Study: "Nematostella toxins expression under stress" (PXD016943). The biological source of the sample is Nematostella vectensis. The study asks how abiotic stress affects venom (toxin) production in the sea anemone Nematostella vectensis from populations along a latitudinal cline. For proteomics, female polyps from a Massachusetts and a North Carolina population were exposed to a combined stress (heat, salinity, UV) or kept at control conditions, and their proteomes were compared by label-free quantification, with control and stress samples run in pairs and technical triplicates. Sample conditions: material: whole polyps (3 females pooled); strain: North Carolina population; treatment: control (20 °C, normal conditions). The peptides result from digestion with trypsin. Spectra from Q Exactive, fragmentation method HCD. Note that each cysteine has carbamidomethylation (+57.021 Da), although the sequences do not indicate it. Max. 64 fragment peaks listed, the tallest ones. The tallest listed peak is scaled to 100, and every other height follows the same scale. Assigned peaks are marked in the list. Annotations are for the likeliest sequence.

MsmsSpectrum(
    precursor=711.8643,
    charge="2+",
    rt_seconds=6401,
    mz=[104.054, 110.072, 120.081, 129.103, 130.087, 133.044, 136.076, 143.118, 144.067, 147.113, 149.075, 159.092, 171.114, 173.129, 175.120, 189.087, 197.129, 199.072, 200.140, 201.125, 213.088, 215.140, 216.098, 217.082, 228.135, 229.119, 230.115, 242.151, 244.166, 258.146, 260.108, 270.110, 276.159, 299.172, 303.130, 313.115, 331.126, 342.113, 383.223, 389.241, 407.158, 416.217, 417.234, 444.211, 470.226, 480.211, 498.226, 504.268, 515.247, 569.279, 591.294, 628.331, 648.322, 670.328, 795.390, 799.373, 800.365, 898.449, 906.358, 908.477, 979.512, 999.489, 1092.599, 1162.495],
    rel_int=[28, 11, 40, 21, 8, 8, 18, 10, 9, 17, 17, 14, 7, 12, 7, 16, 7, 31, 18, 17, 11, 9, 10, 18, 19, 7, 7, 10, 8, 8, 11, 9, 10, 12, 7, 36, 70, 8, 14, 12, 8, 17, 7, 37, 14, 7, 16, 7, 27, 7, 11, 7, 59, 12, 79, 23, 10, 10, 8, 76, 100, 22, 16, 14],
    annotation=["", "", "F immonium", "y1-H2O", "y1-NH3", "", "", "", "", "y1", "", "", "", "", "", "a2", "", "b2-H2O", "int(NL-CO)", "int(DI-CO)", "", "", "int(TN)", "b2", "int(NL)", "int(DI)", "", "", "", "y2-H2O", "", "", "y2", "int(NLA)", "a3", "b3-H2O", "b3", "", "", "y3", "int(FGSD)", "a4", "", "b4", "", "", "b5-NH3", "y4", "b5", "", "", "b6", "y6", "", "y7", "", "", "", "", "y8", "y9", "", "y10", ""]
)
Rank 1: DTNLALFGSDIEK
Confidence: 99%
Modifications: none
Calculated mass: 1421.7038 Da
Mass error: +7.2 ppm
Explained intensity: 69%
Bond coverage: 10 of 12
Order taken from the database: D1-T2, G8-S9